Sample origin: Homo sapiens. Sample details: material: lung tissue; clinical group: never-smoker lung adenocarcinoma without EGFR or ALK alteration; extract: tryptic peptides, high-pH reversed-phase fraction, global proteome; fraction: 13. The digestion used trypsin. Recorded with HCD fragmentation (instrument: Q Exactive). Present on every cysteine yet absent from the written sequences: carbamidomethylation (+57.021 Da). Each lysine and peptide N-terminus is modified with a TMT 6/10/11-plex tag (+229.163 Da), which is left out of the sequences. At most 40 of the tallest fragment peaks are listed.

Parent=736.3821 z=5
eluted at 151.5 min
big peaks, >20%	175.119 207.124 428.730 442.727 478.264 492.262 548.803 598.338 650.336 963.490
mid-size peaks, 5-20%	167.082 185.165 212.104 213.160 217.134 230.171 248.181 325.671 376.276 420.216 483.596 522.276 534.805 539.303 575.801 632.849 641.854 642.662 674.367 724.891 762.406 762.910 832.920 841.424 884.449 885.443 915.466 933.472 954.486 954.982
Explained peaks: y1 175.12 | int. VI-CO 185.17 | int. PN 212.10 | int. VI 213.16 | cleaved tag 230.17 | b5^2+ 442.73 | b6^2+ 492.26 | b2 522.28 | b7^2+ 548.80 | y8^2+ 575.80 | b8^2+ 598.34 | b9-H2O^2+ 632.85 | b9^2+ 641.85 | y15^3+ 642.66 | b3 650.34 | b12-H2O^2+ 762.41 | b12-H2O^2+ iso1 762.91 | y13-NH3^2+ 832.92 | y13^2+ 841.42 | b5 884.45 | y15-H2O^2+ 954.49 | y15-NH3^2+ 954.98 | y15^2+ 963.49
Top hit: EYQPHVIVSTTGPNPFTTLTDRELEEYRR (probable, 90%)
Molecular formula: C160[13C]4H254N43[15N]O52
Error: +1.4 ppm
Matched intensity: 69%
Backbone bonds with an ion: 11 of 28
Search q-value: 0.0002
Source protein: Alpha-adducin (ADD1, P35611)
Location: 549-577
Species: Homo sapiens
Measured neutral mass: 3676.874 Da